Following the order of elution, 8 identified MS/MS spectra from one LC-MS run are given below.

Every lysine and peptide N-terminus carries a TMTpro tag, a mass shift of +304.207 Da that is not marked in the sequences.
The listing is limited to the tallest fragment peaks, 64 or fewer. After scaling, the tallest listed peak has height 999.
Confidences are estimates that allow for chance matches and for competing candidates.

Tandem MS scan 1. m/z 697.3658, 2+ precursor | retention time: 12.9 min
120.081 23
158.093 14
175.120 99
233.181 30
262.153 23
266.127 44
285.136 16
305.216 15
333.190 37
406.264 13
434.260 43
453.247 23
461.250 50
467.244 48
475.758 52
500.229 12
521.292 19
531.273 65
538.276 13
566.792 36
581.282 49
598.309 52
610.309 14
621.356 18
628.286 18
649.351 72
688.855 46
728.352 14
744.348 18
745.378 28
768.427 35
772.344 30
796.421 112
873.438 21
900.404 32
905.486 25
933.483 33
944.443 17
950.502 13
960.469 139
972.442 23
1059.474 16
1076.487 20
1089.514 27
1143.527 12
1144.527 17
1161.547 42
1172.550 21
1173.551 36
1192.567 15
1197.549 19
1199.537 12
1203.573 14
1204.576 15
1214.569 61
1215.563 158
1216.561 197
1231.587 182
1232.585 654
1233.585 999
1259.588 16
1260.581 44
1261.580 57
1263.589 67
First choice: ESQFHQASR
ID confidence: high, 99%
Matched peaks: Imm-F 120.081 | y1-17 158.093 | y1 175.120 | y2 262.153 | whole tag 305.216 | y3 333.190 | a1 406.264 | b1 434.260 | y4 461.250 | b5^2+ 467.244 | internal SQFH 500.229 | b2 521.292 | b6^2+ 531.273 | b7^2+ 566.792 | y5-17 581.282 | y5 598.309 | b8^2+ 610.309 | a3 621.356 | b3 649.351 | precursor-17^2+ 688.855 | y6-17 728.352 | y6 745.378 | a4 768.427 | b4 796.421 | y7 873.438 | a5 905.486 | b5 933.483 | y8 960.469

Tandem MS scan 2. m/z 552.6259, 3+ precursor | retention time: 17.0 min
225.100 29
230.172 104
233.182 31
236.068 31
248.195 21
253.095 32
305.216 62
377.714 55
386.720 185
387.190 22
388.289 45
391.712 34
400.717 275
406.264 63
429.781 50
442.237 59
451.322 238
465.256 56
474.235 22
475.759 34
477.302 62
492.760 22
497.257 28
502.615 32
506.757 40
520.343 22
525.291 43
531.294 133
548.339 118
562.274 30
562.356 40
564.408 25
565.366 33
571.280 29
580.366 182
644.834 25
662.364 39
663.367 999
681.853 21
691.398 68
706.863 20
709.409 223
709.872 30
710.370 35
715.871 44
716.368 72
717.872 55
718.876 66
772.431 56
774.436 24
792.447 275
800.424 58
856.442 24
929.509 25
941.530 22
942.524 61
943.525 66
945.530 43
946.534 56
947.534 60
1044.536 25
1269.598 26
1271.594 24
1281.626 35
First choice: TAADHM[+15.9949]EEK
ID confidence: high, 99%
Matched peaks: internal DH-28 225.100 | internal DH 253.095 | whole tag 305.216 | b5-18^2+ 391.712 | b5^2+ 400.717 | b1 406.264 | y1 451.322 | y5-64^2+ 465.256 | b6^2+ 474.235 | b2 477.302 | y5^2+ 497.257 | a3 520.343 | precursor-64^3+ 531.294 | b3 548.339 | y2-18 562.356 | y2 580.366 | b4 663.367 | y3-18 691.398 | y3 709.409 | a5 772.431 | y4-64 792.447 | b5 800.424 | y4 856.442 | y5-64 929.509 | y6-64 1044.536

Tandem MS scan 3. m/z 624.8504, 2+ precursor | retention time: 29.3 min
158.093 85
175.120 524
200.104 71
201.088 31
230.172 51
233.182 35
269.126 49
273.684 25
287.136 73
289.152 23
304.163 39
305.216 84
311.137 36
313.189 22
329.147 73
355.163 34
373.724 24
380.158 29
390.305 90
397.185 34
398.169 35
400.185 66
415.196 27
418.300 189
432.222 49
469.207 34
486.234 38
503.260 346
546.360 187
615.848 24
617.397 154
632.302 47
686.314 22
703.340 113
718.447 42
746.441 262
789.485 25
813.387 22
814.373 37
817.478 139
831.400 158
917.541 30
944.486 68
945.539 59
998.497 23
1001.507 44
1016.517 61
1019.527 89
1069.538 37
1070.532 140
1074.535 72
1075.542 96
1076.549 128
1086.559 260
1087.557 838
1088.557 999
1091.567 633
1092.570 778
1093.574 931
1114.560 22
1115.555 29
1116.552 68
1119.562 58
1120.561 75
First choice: LQAEAQER
ID confidence: high, 99%
Matched peaks: y1-17 158.093 | y1 175.120 | y2-17 287.136 | y2 304.163 | whole tag 305.216 | internal QAE-18 311.137 | internal QAE 329.147 | a1 390.305 | internal QAEA 400.185 | y3-17 415.196 | b1 418.300 | y3 432.222 | y4-17 486.234 | y4 503.260 | b2 546.360 | precursor-18^2+ 615.848 | b3 617.397 | y5 632.302 | y6-17 686.314 | y6 703.340 | a4 718.447 | b4 746.441 | a5 789.485 | y7-18 813.387 | y7-17 814.373 | b5 817.478 | y7 831.400 | a6 917.541 | b6 945.539

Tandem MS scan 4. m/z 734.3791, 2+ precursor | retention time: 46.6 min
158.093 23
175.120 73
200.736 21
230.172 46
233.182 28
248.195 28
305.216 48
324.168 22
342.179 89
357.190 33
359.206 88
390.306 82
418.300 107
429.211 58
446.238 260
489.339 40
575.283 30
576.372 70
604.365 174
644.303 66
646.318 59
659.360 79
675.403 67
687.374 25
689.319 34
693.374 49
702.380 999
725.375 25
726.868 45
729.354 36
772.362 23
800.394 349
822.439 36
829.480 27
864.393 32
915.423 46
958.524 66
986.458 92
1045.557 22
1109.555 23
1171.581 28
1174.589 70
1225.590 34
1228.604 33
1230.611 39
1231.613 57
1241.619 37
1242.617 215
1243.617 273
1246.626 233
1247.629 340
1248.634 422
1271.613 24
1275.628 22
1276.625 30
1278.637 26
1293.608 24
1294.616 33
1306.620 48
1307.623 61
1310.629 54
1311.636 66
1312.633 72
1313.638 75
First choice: LADAM[+15.9949]AESPSR
ID confidence: high, 99%
Matched peaks: y1-17 158.093 | y1 175.120 | whole tag 305.216 | y3-17 342.179 | y3 359.206 | a1 390.306 | b1 418.300 | y4-17 429.211 | y4 446.238 | b2 489.339 | y5 575.283 | a3 576.372 | b3 604.365 | y6 646.318 | b4 675.403 | precursor-64^2+ 702.380 | precursor-18^2+ 725.375 | y7-64 729.354 | y8-64 800.394 | b5 822.439 | b6-64 829.480 | y8 864.393 | y9-64 915.423 | b7-64 958.524 | y10-64 986.458 | b8-64 1045.557 | b8 1109.555 | b10-18 1275.628 | b10-18 13C 1276.625

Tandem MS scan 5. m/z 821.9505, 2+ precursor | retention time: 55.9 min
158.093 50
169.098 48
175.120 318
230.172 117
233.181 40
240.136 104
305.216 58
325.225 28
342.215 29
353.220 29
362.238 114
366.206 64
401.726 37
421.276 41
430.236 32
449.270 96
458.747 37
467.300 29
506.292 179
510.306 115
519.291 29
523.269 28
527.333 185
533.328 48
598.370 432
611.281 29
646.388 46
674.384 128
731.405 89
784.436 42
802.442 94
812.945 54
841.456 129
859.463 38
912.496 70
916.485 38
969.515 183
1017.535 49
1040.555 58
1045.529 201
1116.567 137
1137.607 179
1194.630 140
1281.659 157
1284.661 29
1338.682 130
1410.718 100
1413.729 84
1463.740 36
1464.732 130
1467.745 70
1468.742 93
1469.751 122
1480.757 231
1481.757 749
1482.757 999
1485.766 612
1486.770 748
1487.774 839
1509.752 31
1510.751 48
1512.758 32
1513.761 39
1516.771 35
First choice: GSGPAGAGGEAPAALR
ID confidence: high, 99%
Matched peaks: y1-17 158.093 | y1 175.120 | internal APA 240.136 | whole tag 305.216 | y3-17 342.215 | internal PAAL 353.220 | b1 362.238 | a2 421.276 | b2 449.270 | b3 506.292 | y5-17 510.306 | y5 527.333 | y6 598.370 | a5 646.388 | b5 674.384 | b6 731.405 | y8 784.436 | b7 802.442 | precursor-18^2+ 812.945 | y9 841.456 | b8 859.463 | y10 912.496 | b9 916.485 | y11 969.515 | a10 1017.535 | y12 1040.555 | b10 1045.529 | b11 1116.567 | y13 1137.607 | y14 1194.630 | y15 1281.659 | b13 1284.661

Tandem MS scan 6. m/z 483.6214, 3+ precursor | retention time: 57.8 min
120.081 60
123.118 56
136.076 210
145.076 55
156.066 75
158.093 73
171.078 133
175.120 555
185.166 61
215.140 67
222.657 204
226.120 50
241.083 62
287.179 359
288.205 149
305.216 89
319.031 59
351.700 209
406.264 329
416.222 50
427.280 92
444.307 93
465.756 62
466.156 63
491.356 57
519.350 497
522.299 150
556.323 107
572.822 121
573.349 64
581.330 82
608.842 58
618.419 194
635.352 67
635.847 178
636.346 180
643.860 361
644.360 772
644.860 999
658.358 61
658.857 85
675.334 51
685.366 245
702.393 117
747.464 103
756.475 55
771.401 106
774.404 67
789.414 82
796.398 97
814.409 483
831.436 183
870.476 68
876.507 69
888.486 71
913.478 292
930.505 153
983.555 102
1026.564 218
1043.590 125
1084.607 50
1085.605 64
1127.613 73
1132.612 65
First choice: TLVEEERLR
ID confidence: high, 99%
Matched peaks: y1-17 158.093 | y1 175.120 | y3^2+ 222.657 | y4^2+ 287.179 | y2 288.205 | whole tag 305.216 | y5^2+ 351.700 | b1 406.264 | y6^2+ 416.222 | y3-17 427.280 | y3 444.307 | y7^2+ 465.756 | a2 491.356 | b2 519.350 | y8^2+ 522.299 | y4-17 556.323 | y4 573.349 | b7^2+ 581.330 | b3 618.419 | y5-17 685.366 | y5 702.393 | b4 747.464 | y6-17 814.409 | y6 831.436 | b5 876.507 | y7-17 913.478 | y7 930.505 | y8-17 1026.564 | y8 1043.590

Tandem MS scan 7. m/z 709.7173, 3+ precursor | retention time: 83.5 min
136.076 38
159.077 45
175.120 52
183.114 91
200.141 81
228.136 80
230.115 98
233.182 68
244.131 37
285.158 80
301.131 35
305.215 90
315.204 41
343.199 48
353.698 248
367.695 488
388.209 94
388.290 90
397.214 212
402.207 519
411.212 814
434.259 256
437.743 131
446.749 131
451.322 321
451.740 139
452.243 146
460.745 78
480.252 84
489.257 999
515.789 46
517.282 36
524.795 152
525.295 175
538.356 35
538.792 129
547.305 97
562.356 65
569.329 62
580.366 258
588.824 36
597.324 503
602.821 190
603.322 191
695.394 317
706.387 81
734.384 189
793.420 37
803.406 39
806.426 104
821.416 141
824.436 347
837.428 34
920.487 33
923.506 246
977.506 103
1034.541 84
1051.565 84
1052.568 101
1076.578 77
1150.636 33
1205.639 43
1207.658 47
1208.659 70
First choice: EYHSVGVQVEDEK
ID confidence: high, 99%
Matched peaks: Imm-Y 136.076 | internal VQ-28 200.141 | internal VQ 228.136 | internal SVG 244.131 | internal GVQ 285.158 | internal YH 301.131 | whole tag 305.215 | internal SVGV 343.199 | b3^2+ 367.695 | b4-18^2+ 402.207 | b4^2+ 411.212 | b1 434.259 | y1 451.322 | b5-18^2+ 451.740 | b5-18^2+ 13C 452.243 | b5^2+ 460.745 | b6-18^2+ 480.252 | b6^2+ 489.257 | y6-18^2+ 517.282 | b7^2+ 538.792 | y2-18 562.356 | a2 569.329 | y2 580.366 | b2 597.324 | b8^2+ 602.821 | b8^2+ 13C 603.322 | y3 695.394 | a3 706.387 | b3 734.384 | a4 793.420 | b4-18 803.406 | y4-18 806.426 | b4 821.416 | y4 824.436 | b5 920.487 | y5 923.506 | b6 977.506 | y6-17 1034.541 | y6 1051.565 | y6 13C 1052.568 | b7 1076.578 | y7 1150.636 | y8 1207.658

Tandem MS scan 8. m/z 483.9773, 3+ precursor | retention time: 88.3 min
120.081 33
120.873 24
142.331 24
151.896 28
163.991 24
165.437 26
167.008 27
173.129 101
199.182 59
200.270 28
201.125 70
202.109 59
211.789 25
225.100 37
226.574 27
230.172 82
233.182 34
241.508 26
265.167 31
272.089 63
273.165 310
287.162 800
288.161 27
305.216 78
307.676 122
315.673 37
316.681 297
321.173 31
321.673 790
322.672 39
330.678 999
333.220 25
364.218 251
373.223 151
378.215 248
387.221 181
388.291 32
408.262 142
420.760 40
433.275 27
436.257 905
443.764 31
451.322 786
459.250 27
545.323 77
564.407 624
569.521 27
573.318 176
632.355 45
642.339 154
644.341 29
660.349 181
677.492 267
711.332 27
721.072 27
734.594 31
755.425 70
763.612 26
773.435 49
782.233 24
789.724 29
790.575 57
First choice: MHSLLIK
ID confidence: high, 99%
Matched peaks: internal SL-28 173.129 | internal SL 201.125 | internal HS 225.100 | b2^2+ 287.162 | whole tag 305.216 | b3-18^2+ 321.673 | b3^2+ 330.678 | b4-18^2+ 378.215 | b4^2+ 387.221 | a1 408.262 | b1 436.257 | b5^2+ 443.764 | y1 451.322 | a2 545.323 | y2 564.407 | b2 573.318 | a3 632.355 | b3-18 642.339 | b3 660.349 | y3 677.492 | b4-18 755.425 | b4 773.435 | y4 790.575

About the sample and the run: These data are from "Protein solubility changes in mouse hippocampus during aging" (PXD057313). The sample derives from Mus musculus. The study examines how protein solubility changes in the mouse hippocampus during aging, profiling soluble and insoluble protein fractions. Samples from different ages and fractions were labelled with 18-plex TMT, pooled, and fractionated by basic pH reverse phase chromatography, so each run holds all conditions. The sample: run type: fraction series; material: hippocampus; fraction: 27. The protease here was trypsin. Mass spectrometer Orbitrap Exploris 480, fragmentation HCD.